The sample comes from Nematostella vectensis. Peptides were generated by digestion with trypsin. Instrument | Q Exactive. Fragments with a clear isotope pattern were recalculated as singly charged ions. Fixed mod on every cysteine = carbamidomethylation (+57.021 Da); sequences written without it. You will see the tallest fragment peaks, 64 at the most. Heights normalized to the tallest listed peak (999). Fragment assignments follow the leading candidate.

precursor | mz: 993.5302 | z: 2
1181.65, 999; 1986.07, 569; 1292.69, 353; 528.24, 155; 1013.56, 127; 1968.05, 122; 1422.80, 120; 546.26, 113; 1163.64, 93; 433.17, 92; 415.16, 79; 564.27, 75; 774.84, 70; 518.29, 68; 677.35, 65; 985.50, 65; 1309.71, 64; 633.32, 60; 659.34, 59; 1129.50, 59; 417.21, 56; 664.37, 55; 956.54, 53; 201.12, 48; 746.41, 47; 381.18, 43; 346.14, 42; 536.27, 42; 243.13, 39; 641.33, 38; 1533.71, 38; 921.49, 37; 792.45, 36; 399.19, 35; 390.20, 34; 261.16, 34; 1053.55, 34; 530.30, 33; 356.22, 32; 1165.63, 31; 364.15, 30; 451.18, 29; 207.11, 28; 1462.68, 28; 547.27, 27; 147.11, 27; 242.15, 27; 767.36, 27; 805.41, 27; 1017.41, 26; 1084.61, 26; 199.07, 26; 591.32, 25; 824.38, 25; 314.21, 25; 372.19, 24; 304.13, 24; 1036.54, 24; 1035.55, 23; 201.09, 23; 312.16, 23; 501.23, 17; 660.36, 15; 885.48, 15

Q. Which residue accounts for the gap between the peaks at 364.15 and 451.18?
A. The gap amounts to 87.03; the matching residue is serine (S) at residue mass 87.03.

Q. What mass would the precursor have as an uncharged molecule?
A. Computed: 1985.046 Da. Method: (m/z − 1.00728) × 2.

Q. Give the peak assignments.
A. 147.11: y1 +K, 261.16: y2 +N, 390.20: y3 +E, 518.29: y4 +K, 633.32: y5 +D, 746.41: y6 +L, 956.54: y8 +PL, 1013.56: y9 +G, 1084.61: y10 +A, 1181.65: y11 +P, 591.32: y11^2, 1309.71: y12 +Q, 1422.80: y13 +L, 885.48: y16^2 +FSL, 364.15: b3 +ESF, 451.18: b4 +S, 564.27: b5 +L, 677.35: b6 +L, 805.41: b7 +Q, 372.19: y3-18, 1163.64: y11-18, 1292.69: y12-17, 199.07: b2-18, 346.14: b3-18, 433.17: b4-18, 546.26: b5-18, 659.34: b6-18, 536.27: a5, 1986.07: precursor, 201.12: SL internal, 242.15: LQ internal, 314.21: SLL internal

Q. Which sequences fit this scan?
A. ESFSLLQPAGPLLDKENK, probability 0.99

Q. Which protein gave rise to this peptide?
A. Death domain-containing protein (NEMVEDRAFT_v1g237924, A7RFT1), residues 183 to 200.

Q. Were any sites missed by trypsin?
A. 1 in total, after K15.

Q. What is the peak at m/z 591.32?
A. m/z: 591.32 | Ion: y11^2 | Description: the last 11 residues (PAGPLLDKENK), charge 2+